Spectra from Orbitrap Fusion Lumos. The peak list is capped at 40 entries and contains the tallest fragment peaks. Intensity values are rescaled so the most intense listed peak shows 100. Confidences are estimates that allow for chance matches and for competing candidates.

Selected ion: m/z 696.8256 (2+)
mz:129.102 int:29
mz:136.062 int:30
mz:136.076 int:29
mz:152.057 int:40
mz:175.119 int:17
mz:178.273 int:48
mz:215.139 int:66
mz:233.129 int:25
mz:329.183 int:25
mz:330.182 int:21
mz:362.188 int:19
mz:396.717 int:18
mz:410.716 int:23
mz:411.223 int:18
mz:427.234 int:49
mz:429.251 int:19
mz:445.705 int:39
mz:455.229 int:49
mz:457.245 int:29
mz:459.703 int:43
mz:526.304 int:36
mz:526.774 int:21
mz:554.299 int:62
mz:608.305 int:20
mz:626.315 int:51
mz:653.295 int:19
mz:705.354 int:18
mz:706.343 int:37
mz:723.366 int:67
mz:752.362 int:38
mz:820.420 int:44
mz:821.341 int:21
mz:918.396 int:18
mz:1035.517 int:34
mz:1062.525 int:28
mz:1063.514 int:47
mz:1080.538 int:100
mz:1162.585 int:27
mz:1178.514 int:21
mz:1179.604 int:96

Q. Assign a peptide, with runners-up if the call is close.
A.
  QSLVES(ph)PPPYVP (0.99)

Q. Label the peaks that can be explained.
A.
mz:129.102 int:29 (?)
mz:136.062 int:30 (?)
mz:136.076 int:29 (imm(Y))
mz:152.057 int:40 (?)
mz:175.119 int:17 (?)
mz:178.273 int:48 (?)
mz:215.139 int:66 (y2)
mz:233.129 int:25 (?)
mz:329.183 int:25 (b3)
mz:330.182 int:21 (?)
mz:362.188 int:19 (?)
mz:396.717 int:18 (?)
mz:410.716 int:23 (?)
mz:411.223 int:18 (b4-NH3)
mz:427.234 int:49 (?)
mz:429.251 int:19 (?)
mz:445.705 int:39 (?)
mz:455.229 int:49 (int. PPPY)
mz:457.245 int:29 (y4-H2O)
mz:459.703 int:43 (?)
mz:526.304 int:36 (?)
mz:526.774 int:21 (?)
mz:554.299 int:62 (int. PPPYV)
mz:608.305 int:20 (?)
mz:626.315 int:51 (b6-H3PO4)
mz:653.295 int:19 (?)
mz:705.354 int:18 (?)
mz:706.343 int:37 (?)
mz:723.366 int:67 (b7-H3PO4)
mz:752.362 int:38 (?)
mz:820.420 int:44 (b8-H3PO4)
mz:821.341 int:21 (b7)
mz:918.396 int:18 (b8)
mz:1035.517 int:34 (?)
mz:1062.525 int:28 (?)
mz:1063.514 int:47 (?)
mz:1080.538 int:100 (b10-H3PO4)
mz:1162.585 int:27 (?)
mz:1178.514 int:21 (b10)
mz:1179.604 int:96 (b11-H3PO4)

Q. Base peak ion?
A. The identity of the m/z 1080.538 peak is b10-H3PO4: the first 10 residues (QSLVESPPPY), charge 1+ after loss of phosphoric acid.

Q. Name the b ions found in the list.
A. b3, b7, b8 and b10.

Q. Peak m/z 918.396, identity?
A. m/z 918.396 is b8: the first 8 residues (QSLVESPP), charge 1+.